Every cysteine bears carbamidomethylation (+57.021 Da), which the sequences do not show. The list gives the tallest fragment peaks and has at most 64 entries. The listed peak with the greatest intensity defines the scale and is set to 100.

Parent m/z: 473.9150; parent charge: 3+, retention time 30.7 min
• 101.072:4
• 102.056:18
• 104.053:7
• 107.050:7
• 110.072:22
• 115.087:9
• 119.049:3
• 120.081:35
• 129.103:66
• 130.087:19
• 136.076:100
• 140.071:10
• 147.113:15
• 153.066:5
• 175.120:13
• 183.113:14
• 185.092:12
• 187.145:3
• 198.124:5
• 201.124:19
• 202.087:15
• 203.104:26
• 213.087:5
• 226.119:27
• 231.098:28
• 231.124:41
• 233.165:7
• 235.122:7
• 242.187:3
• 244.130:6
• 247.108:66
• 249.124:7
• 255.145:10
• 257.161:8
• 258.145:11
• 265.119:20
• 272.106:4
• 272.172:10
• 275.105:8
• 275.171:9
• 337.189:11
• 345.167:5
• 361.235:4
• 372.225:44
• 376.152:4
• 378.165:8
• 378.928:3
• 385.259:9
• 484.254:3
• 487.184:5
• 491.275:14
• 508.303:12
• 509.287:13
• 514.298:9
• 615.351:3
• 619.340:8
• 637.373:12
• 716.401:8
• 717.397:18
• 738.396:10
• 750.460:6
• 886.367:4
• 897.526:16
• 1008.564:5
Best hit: EYTEFLKHPQK - 98%
Modified residues: none
Precursor error: +2.6 ppm
Share of listed intensity explained: 50%
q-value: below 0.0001
Assigned peaks:
ion	m/z
imm Y	136.076
y1-H2O	129.103
y3	372.225
imm F	120.081
imm H	110.072
a2	265.119
y1-NH3	130.087
a1	102.056
y7	897.526
y1	147.113
y4-H2O	491.275
y4	509.287
y5	637.373
y2-NH3	258.145
y4++	255.145
y2	275.171
b2-H2O	275.105
y2-H2O	257.161
internal TEF	378.165
y6	750.460
y8-H2O	1008.564
imm Q	101.072
b3-H2O	376.152

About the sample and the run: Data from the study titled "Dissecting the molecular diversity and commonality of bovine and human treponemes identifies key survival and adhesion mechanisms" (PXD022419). Recorded for this sample: material: cell pellet. The peptides result from digestion with trypsin. Spectra were acquired on Q Exactive.